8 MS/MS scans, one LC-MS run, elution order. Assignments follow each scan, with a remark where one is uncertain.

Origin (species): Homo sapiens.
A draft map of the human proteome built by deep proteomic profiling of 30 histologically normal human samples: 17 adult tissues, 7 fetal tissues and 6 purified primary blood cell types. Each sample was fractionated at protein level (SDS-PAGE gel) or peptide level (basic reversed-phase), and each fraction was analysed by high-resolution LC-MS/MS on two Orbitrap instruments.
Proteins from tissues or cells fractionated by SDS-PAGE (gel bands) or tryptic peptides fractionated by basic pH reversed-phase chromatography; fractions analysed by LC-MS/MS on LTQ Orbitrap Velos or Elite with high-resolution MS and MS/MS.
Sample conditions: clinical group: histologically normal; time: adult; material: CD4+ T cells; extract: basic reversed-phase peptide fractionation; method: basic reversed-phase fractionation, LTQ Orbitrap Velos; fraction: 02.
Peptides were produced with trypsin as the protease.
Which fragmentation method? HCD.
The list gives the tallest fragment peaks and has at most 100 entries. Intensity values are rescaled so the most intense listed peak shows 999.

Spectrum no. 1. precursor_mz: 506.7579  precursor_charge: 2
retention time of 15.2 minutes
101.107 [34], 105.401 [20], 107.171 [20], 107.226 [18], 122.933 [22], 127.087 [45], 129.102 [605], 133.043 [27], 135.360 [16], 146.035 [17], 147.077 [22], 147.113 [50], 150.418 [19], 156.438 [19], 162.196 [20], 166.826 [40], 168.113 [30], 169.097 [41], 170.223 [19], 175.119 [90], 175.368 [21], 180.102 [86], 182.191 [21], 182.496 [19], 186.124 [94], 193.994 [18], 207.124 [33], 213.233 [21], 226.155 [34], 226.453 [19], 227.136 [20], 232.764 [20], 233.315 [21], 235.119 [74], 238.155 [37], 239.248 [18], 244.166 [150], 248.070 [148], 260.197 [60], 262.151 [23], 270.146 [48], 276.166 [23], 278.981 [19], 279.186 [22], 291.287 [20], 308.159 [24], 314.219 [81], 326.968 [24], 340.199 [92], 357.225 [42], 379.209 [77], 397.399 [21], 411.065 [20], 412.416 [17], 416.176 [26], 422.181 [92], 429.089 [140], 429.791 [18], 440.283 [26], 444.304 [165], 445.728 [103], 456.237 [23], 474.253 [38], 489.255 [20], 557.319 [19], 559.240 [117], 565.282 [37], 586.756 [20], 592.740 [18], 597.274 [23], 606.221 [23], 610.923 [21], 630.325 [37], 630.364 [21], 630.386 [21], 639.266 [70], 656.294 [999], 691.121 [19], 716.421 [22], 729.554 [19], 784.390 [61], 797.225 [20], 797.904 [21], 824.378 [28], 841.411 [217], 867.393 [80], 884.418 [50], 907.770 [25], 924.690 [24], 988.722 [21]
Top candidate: [Carbamyl]-KGKPHC[Carbamidomethyl]SR
ID confidence: moderate
Alternatives: KGK[Carbamyl]PHC[Carbamidomethyl]SR (very low)
The doubt is over which residue is modified.
What each peak is for the leading candidate:
- imm K, 101.107
- imm C(cam), 133.043
- y1, 175.119
- y2, 262.151
- b3-NH3, 340.199
- b3, 357.225
- y3, 422.181
- y4, 559.240
- y5-NH3, 639.266
- y5, 656.294
- y6, 784.390
- y7-NH3, 824.378
- y7, 841.411

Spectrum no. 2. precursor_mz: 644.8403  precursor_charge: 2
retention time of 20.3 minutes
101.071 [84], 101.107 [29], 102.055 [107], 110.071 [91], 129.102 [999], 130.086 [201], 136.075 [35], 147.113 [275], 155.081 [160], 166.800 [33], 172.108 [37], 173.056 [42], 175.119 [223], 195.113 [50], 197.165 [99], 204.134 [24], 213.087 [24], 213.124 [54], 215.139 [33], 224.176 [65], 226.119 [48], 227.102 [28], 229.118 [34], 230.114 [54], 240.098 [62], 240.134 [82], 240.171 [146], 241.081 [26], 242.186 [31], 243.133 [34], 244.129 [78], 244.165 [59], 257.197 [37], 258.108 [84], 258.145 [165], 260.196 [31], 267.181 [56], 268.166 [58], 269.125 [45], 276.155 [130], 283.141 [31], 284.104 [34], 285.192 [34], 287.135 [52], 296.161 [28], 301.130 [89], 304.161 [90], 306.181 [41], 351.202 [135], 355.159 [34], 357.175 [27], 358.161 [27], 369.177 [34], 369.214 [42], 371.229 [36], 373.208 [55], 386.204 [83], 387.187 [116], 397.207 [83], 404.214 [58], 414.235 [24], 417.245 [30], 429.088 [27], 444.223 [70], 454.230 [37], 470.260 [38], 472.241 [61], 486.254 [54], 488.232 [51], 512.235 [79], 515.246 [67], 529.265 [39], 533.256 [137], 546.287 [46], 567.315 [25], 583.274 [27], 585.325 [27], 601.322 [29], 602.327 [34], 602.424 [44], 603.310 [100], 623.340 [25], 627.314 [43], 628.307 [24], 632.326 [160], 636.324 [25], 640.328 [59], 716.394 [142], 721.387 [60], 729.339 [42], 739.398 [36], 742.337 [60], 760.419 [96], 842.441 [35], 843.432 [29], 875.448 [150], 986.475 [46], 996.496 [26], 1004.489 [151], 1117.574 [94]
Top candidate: [Carbamyl]-KLEDKVEQEK
ID confidence: very high
Alternatives: -
Monoisotopic mass: 1287.6670 Da
What each peak is:
- imm Q, 101.071
- imm K, 101.107
- imm E, 102.055
- y1-H2O, 129.102
- y1-NH3, 130.086
- y1, 147.113
- b1, 172.108
- a2, 257.197
- y2-H2O, 258.145
- b2-H2O, 267.181
- b2-NH3, 268.166
- y2, 276.155
- b2, 285.192
- int(VEQ), 357.175
- int(LED), 358.161
- y3-H2O, 386.204
- y3-NH3, 387.187
- b3-NH3, 397.207
- y3, 404.214
- b3, 414.235
- int(EDKV), 472.241
- int(LEDK), 486.254
- b4-NH3, 512.235
- y4-H2O, 515.246
- b4, 529.265
- y4, 533.256
- y5, 632.326
- prec-NH3++, 636.324
- b5-NH3, 640.328
- b6-NH3, 739.398
- y6, 760.419
- y7, 875.448
- y8-H2O, 986.475
- b8-NH3, 996.496
- y8, 1004.489
- y9, 1117.574

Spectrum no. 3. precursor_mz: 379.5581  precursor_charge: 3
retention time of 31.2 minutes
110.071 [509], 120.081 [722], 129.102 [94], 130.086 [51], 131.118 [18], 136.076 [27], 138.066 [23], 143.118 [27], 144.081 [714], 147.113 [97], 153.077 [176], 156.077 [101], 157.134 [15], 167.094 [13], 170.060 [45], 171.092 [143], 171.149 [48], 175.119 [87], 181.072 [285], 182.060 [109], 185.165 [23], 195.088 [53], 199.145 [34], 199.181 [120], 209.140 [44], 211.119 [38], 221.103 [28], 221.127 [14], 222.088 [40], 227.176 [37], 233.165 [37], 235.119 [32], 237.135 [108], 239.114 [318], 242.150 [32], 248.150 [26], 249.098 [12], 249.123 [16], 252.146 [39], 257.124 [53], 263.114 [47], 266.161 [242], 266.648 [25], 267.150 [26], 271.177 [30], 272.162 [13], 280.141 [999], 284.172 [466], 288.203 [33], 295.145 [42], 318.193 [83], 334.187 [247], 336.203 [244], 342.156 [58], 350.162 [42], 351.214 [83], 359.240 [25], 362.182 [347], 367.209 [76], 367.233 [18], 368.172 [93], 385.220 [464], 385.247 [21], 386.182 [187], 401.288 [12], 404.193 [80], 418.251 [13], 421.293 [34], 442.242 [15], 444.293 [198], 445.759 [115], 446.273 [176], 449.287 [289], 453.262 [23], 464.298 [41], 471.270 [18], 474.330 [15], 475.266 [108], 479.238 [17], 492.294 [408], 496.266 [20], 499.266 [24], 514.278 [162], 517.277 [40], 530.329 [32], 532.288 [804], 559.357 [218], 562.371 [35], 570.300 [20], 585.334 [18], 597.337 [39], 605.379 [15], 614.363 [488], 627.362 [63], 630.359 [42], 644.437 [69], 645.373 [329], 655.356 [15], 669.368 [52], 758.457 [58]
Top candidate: [Carbamyl]-HVVILFTHK
ID confidence: very high
Alternatives: -
Monoisotopic mass: 1135.6502 Da
What each peak is:
- imm H, 110.071
- imm F, 120.081
- y1-H2O, 129.102
- y1-NH3, 130.086
- y1, 147.113
- a1, 153.077
- int(VV-CO), 171.149
- b1, 181.072
- int(VV), 199.145
- int(IL-CO), 199.181
- int(TH-CO), 211.119
- int(TH-H2O), 221.103
- int(FT-CO), 221.127
- int(IL), 227.176
- int(TH), 239.114
- int(FT), 249.123
- a2, 252.146
- y2-H2O, 266.161
- y4++, 266.648
- b2, 280.141
- y2, 284.172
- a3, 351.214
- y3-H2O, 367.209
- int(FTH-H2O), 368.172
- y3, 385.220
- int(FTH), 386.182
- a4, 464.298
- b4, 492.294
- int(LFTH), 499.266
- y4-H2O, 514.278
- y4, 532.288
- b5, 605.379
- y5-H2O, 627.362
- y5, 645.373
- y6, 758.457

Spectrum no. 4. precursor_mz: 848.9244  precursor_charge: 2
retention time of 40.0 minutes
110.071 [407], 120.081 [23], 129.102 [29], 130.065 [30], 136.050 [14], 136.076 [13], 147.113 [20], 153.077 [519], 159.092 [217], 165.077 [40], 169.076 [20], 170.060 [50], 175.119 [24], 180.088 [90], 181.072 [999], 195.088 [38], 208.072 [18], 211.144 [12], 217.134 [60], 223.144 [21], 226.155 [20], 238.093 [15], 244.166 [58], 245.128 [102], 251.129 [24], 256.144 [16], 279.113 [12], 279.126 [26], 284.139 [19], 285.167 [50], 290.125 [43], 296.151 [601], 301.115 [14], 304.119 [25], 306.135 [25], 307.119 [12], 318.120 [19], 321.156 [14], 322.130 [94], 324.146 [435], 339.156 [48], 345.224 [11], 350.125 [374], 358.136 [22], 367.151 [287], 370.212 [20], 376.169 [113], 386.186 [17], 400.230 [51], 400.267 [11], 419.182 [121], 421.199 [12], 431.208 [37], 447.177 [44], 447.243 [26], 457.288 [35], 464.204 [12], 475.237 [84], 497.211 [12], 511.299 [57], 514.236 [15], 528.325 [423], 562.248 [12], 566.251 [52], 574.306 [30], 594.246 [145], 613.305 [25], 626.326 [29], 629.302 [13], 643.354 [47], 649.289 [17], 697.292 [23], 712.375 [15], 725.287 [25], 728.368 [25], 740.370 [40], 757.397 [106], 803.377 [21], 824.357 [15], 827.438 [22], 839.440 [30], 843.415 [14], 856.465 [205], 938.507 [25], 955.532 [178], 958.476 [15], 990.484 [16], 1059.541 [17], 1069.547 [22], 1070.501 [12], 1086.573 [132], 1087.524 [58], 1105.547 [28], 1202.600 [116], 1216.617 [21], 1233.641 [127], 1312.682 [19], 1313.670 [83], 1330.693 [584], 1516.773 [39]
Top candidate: [Carbamyl]-HWPFMVVNDAGRPK
ID confidence: very high
Alternatives: -
Monoisotopic mass: 1695.8304 Da
What each peak is:
- imm H, 110.071
- imm F, 120.081
- y1-H2O, 129.102
- y1, 147.113
- a1, 153.077
- imm W, 159.092
- b1, 181.072
- int(PF-CO), 217.134
- y2-H2O, 226.155
- y2, 244.166
- int(PF), 245.128
- int(WP-CO), 256.144
- int(WP), 284.139
- int(AGR), 285.167
- int(NDA), 301.115
- a2, 339.156
- int(NDAG), 358.136
- b2, 367.151
- int(PFM), 376.169
- y3, 400.267
- int(WPF), 431.208
- y4, 457.288
- b3, 464.204
- int(PFMV), 475.237
- y5-NH3, 511.299
- y5, 528.325
- int(WPFM), 562.248
- int(PFMVV), 574.306
- y6-NH3, 626.326
- y6, 643.354
- b11++, 649.289
- y7-NH3, 740.370
- y7, 757.397
- y8-NH3, 839.440
- y8, 856.465
- y9-NH3, 938.507
- y9, 955.532
- y10-NH3, 1069.547
- y10, 1086.573
- y11-NH3, 1216.617
- y11, 1233.641
- y12-H2O, 1312.682
- y12-NH3, 1313.670
- y12, 1330.693
- y13, 1516.773

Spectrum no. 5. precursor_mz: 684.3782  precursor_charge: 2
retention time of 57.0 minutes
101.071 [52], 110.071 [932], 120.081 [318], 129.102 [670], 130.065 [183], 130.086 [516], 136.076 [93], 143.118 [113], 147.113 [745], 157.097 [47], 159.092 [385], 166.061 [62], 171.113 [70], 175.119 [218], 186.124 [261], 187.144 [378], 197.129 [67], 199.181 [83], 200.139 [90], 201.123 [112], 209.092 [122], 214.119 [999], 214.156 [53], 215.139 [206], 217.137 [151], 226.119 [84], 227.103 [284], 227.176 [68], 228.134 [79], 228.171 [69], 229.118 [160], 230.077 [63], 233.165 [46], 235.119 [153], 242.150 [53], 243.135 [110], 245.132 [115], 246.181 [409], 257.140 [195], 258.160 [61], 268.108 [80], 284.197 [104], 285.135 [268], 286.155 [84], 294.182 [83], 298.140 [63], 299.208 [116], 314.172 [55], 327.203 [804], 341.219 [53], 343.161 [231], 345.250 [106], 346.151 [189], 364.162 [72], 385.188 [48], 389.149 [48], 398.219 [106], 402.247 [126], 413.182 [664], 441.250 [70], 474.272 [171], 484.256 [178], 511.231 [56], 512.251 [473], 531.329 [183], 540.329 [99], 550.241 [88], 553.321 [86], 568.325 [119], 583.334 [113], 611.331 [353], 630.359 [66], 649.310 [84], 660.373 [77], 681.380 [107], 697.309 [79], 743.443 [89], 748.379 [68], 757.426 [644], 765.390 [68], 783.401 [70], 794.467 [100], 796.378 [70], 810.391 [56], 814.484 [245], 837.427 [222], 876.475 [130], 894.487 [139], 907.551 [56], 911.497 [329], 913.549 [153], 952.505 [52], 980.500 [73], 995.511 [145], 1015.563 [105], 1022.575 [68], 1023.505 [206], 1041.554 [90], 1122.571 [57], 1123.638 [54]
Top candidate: [Carbamyl]-GLLFHPEWVVK
ID confidence: very high
Alternatives: -
Monoisotopic mass: 1366.7398 Da
What each peak is:
- imm H, 110.071
- imm F, 120.081
- y1-H2O, 129.102
- y1-NH3, 130.086
- y1, 147.113
- imm W, 159.092
- a2, 186.124
- int(LL-CO), 199.181
- int(PE-H2O), 209.092
- b2, 214.119
- int(PE), 227.103
- int(LL), 227.176
- y2-H2O, 228.171
- int(HP), 235.119
- y2, 246.181
- int(FH-CO), 257.140
- int(WV-CO), 258.160
- int(FH), 285.135
- int(WV), 286.155
- a3, 299.208
- b3, 327.203
- y3, 345.250
- int(HPE-H2O), 346.151
- int(HPE), 364.162
- int(LFH), 398.219
- int(PEW), 413.182
- b4, 474.272
- int(FHPE), 511.231
- b8++, 512.251
- y4, 531.329
- int(HPEW), 550.241
- a5, 583.334
- b5, 611.331
- y5, 660.373
- y6, 757.426
- b7, 837.427
- y7-H2O, 876.475
- y7, 894.487
- a8, 995.511
- b8, 1023.505
- y8, 1041.554
- b9, 1122.571

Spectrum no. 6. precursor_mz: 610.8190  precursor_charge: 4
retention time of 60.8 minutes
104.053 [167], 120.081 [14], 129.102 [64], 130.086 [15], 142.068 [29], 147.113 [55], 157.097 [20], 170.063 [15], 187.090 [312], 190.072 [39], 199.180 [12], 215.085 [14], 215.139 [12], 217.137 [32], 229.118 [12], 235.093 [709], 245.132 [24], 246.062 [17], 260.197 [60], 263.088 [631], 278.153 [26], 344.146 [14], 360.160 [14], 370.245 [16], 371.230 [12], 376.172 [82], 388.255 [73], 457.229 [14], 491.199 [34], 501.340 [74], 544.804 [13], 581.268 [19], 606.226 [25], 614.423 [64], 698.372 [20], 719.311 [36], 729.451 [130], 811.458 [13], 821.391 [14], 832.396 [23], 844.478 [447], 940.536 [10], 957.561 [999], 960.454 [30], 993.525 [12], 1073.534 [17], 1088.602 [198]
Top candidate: [Acetyl]-AFFAKMVVDAVMMLDDLLQLK
ID confidence: high
Alternatives: -
Monoisotopic mass: 2439.2616 Da
What each peak is:
- imm M, 104.053
- imm F, 120.081
- y1-H2O, 129.102
- y1-NH3, 130.086
- y1, 147.113
- int(ML-CO), 217.137
- int(LD), 229.118
- int(MM-CO), 235.093
- int(ML), 245.132
- y2, 260.197
- int(MM), 263.088
- int(LDD), 344.146
- int(MLD), 360.160
- y3-H2O, 370.245
- y3-NH3, 371.230
- int(MML), 376.172
- y3, 388.255
- int(LDDL), 457.229
- int(MMLD), 491.199
- y4, 501.340
- y9++, 544.804
- y5, 614.423
- y6, 729.451
- y7, 844.478
- y8-NH3, 940.536
- y8, 957.561
- y9, 1088.602

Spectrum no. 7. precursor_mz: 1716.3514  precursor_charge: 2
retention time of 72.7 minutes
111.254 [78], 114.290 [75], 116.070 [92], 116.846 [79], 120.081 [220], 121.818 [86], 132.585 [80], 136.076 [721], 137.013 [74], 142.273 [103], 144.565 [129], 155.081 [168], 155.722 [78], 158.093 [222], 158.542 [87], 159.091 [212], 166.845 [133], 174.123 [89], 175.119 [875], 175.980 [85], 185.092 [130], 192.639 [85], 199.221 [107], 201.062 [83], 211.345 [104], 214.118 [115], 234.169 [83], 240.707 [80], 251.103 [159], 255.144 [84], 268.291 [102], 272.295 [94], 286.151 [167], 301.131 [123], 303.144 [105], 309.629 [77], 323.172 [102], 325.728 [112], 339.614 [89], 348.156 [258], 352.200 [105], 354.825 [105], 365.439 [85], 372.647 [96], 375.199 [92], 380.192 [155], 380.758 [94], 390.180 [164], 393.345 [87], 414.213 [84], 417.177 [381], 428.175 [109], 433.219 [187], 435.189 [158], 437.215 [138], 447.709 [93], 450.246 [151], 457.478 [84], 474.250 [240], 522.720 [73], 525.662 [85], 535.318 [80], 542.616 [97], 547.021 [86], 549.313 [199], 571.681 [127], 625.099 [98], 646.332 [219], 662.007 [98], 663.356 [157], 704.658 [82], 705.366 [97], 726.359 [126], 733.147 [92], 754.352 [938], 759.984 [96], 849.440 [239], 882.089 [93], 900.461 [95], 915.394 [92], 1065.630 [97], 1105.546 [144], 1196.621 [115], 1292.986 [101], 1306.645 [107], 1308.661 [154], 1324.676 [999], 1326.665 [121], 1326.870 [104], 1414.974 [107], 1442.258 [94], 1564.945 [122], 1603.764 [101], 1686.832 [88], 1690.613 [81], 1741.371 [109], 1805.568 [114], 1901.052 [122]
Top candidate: [Acetyl]-AAYSYRPGPGAGPGPAAGAALPDQSFLWNVFQR
ID confidence: high
Alternatives: -
Monoisotopic mass: 3430.6847 Da
What each peak is:
- imm F, 120.081
- imm Y, 136.076
- int(PG), 155.081
- y1-NH3, 158.093
- imm W, 159.091
- y1, 175.119
- b2, 185.092
- int(NV), 214.118
- int(YS), 251.103
- y2-NH3, 286.151
- int(WN), 301.131
- int(PGPA), 323.172
- b3, 348.156
- int(PGPGA), 380.192
- int(LWN), 414.213
- b4-H2O, 417.177
- int(PDQS), 428.175
- y3-NH3, 433.219
- b4, 435.189
- int(PGPGAG), 437.215
- y3, 450.246
- y4, 549.313
- y5-NH3, 646.332
- y5, 663.356
- a6, 726.359
- b6, 754.352
- y6, 849.440
- y9, 1196.621
- y10, 1324.676

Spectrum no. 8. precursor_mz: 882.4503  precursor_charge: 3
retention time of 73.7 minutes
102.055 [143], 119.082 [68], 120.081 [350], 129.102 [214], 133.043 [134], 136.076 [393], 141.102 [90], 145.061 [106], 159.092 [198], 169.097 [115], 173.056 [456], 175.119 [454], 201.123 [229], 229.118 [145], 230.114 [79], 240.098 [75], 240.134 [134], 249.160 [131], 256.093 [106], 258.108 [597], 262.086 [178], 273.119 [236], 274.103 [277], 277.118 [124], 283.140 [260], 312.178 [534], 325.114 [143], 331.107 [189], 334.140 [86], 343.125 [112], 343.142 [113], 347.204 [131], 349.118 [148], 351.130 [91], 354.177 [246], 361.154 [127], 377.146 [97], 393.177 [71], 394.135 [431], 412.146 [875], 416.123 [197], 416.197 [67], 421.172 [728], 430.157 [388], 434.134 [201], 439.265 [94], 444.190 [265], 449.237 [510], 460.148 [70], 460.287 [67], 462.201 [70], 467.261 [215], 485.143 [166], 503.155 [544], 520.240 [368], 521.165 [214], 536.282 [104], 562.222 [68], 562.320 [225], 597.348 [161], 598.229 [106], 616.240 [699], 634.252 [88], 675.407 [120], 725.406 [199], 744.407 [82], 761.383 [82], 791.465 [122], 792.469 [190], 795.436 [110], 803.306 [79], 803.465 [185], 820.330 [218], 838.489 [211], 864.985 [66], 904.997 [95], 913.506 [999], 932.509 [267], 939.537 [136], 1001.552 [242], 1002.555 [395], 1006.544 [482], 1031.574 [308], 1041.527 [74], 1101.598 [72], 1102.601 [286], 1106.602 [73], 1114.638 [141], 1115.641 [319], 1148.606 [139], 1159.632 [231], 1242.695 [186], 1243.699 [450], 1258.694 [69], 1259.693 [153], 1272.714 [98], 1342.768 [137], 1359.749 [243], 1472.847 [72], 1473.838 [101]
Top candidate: [Carbamyl]-ETC[Carbamidomethyl]SLWPGQALSLQVEQLLHHR
ID confidence: very high
Alternatives: -
Monoisotopic mass: 2644.3180 Da
What each peak is:
- imm E, 102.055
- imm C(cam), 133.043
- a1, 145.061
- imm W, 159.092
- b1, 173.056
- y1, 175.119
- b2-H2O, 256.093
- b2, 274.103
- int(PGQ), 283.140
- y2, 312.178
- int(TC[Carbamidomethyl]S-H2O), 331.107
- int(C[Carbamidomethyl]SL-H2O), 343.142
- int(TC[Carbamidomethyl]S), 349.118
- int(PGQA), 354.177
- int(C[Carbamidomethyl]SL), 361.154
- b3-H2O, 416.123
- b3, 434.134
- y3, 449.237
- int(TC[Carbamidomethyl]SL), 462.201
- int(PGQAL), 467.261
- b4-H2O, 503.155
- b4, 521.165
- y4, 562.320
- b5-H2O, 616.240
- b5, 634.252
- y5, 675.407
- y6, 803.465
- b6, 820.330
- y15++, 864.985
- y16-NH3++, 904.997
- y16++, 913.506
- y7, 932.509
- y17++, 1006.544
- y8, 1031.574
- y19++, 1106.602
- y9, 1159.632
- y10, 1272.714
- y11, 1359.749